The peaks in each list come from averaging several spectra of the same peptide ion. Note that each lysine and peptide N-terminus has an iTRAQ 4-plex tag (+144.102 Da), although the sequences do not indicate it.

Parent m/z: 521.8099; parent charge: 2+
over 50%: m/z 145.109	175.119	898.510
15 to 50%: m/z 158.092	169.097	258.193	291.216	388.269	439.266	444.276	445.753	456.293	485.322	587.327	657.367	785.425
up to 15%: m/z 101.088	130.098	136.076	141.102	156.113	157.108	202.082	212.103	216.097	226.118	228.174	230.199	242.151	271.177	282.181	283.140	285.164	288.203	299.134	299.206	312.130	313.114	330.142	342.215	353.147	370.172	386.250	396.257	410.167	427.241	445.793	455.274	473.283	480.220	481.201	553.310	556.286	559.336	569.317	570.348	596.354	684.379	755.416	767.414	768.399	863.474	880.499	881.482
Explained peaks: 175.12 -> y1+ +R | 288.20 -> y2+ +L | 456.29 -> y4+ +PA | 657.37 -> y6+ +SN | 785.43 -> y7+ +Q | 258.19 -> b1+ +L | 386.25 -> b2+ +Q | 473.28 -> b3+ +S | 587.33 -> b4+ +N | 684.38 -> b5+ +P | 755.42 -> b6+ +A | 157.11 -> y1-H2O+ | 158.09 -> y1-NH3+ | 271.18 -> y2-NH3+ | 342.22 -> y3-NH3+ | 439.27 -> y4-NH3+ | 553.31 -> y5-NH3+ | 767.41 -> y7-H2O+ | 768.40 -> y7-NH3+ | 455.27 -> b3-H2O+ | 569.32 -> b4-H2O+ | 230.20 -> a1+ | 559.34 -> a4+ | 141.10 -> int PA-CO | 169.10 -> int PA | 202.08 -> int SN | 212.10 -> int NP | 216.10 -> int QS | 282.18 -> int PAL | 283.14 -> int NPA | 299.13 -> int SNP | 312.13 -> int QSN-H2O | 330.14 -> int QSN | 370.17 -> int SNPA | 145.11 -> tag ion
Ranked matches:
1) LQSNPALR, probability 99%
Backbone bonds with an ion: 7 of 7; Order not fixed by the main ion series: none

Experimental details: Organism(s): Arabidopsis thaliana. Which fragmentation method? HCD.